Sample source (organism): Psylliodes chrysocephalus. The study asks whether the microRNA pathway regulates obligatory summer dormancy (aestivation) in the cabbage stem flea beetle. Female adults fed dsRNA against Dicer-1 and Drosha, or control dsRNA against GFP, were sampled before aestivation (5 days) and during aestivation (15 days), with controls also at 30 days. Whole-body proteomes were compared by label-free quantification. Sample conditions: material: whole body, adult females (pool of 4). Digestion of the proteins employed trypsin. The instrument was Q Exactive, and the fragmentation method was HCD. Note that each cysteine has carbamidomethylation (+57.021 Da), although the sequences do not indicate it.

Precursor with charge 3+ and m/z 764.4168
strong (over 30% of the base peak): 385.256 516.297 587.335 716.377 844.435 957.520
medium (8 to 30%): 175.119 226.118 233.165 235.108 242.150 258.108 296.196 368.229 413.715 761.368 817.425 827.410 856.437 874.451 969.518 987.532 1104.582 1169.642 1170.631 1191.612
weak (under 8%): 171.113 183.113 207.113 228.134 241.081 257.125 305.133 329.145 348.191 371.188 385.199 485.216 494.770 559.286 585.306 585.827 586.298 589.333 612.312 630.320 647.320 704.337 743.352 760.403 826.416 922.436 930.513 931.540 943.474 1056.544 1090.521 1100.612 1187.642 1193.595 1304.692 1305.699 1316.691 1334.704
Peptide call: GLGPSFAMLLLSFIQEAMPLR
Est. probability: 99%
Alternative assignments: none
Mods: none
Theoretical neutral mass: 2290.2218 Da
Precursor mass error: +3.0 ppm
Intensity explained: 83%
Bonds covered: 16 of 20
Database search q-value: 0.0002
Protein: CRAL-TRIO domain-containing protein (PSYICH_LOCUS7455, A0A9P0GCG0)
Species: Psylliodes chrysocephalus
Observed mass: 2290.229 Da
Order not fixed by the main ion series: G1-L2, P4-F6, P19-L20
Assignments: 171.113: b2 | 175.119: y1 | 207.113: int. SF-CO | 228.134: b3 | 235.108: int. SF | 242.150: int. IQ | 258.108: int. QE | 329.145: int. QEA | 348.191: int. LSF | 368.229: y3-NH3 | 385.256: y3 | 413.715: y7-H2O²⁺ | 516.297: y4 | 559.286: b6 | 587.335: y5 | 612.312: b7-H2O | 630.320: b7 | 647.320: int. PSFAML | 716.377: y6 | 743.352: b8-H2O | 761.368: b8 | 826.416: y7-H2O | 827.410: y7-NH3 | 844.435: y7 | 856.437: b9-H2O | 874.451: b9 | 957.520: y8 | 969.518: b10-H2O | 987.532: b10 | 1100.612: b11 | 1104.582: y9 | 1169.642: b12-H2O | 1187.642: b12 | 1191.612: y10 | 1304.692: y11 | 1316.691: b13-H2O | 1334.704: b13